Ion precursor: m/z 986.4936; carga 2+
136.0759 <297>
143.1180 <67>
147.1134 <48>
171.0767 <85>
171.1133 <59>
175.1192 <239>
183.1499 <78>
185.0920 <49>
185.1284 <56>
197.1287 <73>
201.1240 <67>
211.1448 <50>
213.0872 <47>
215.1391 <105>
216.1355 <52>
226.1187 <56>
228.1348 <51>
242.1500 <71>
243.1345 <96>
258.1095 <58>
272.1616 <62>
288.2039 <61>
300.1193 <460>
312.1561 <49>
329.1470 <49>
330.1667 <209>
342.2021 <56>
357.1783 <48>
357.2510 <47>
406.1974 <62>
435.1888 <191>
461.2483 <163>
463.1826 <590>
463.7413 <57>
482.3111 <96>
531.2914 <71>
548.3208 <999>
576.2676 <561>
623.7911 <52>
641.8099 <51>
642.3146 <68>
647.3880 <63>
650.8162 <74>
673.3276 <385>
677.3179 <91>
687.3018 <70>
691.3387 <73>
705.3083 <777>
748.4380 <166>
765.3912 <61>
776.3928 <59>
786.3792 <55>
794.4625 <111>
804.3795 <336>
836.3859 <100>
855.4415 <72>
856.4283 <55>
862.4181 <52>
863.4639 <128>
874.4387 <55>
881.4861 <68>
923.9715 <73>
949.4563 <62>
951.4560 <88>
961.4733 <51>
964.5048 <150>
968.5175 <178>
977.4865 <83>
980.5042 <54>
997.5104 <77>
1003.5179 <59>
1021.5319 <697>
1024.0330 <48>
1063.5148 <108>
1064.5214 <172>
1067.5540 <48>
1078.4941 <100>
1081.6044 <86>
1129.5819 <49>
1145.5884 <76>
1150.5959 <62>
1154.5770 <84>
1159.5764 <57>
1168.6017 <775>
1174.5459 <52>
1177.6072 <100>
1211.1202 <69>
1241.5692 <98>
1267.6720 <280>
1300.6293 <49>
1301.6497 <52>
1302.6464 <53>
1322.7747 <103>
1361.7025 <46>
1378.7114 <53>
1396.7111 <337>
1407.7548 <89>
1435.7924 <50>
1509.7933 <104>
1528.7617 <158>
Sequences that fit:
#1 [Delta:H(2)C(2)]-SGEYLEVFGTDTVPYLR - 90%
Calculated mass: 1970.9626 Da; Precursor error: +5.1 ppm; Matched intensity: 62%; Backbone bonds with an ion: 14 of 16; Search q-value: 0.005; Precursor neutral mass: 1970.973 Da; Order not shown by the fragments: S1-G2, P14-Y15
Marked peaks:
mz,ion
548.3208,y4
705.3083,b6
1168.6017,y10
1021.5319,y9
463.1826,b4
576.2676,b5
300.1193,b3
1396.7111,y12
804.3795,b7
136.0759,imm(Y)
1267.6720,y11
175.1192,y1
435.1888,a4
748.4380,y6
964.5048,y8
863.4639,y7
215.1391,LE-CO internal
1509.7933,y13
243.1345,LE internal
677.3179,a6
951.4560,b8
171.0767,b2
977.4865,precursor-H2O++
197.1287,VP internal
531.2914,y4-NH3
687.3018,b6-H2O
201.1240,TV internal
647.3880,y5
406.1974,EYL internal
1150.5959,y10-H2O
288.2039,y2
1003.5179,y9-H2O
342.2021,LEV internal
1378.7114,y12-H2O

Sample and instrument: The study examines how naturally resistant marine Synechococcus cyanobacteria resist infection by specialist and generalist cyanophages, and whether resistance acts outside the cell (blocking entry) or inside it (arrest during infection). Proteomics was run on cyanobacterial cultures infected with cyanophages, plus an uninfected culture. Conditions of this sample: organism: Synechococcus; treatment: cyanophage infection. The protein sample was treated with trypsin for digestion. Instrument: Q Exactive (fragmentation by HCD).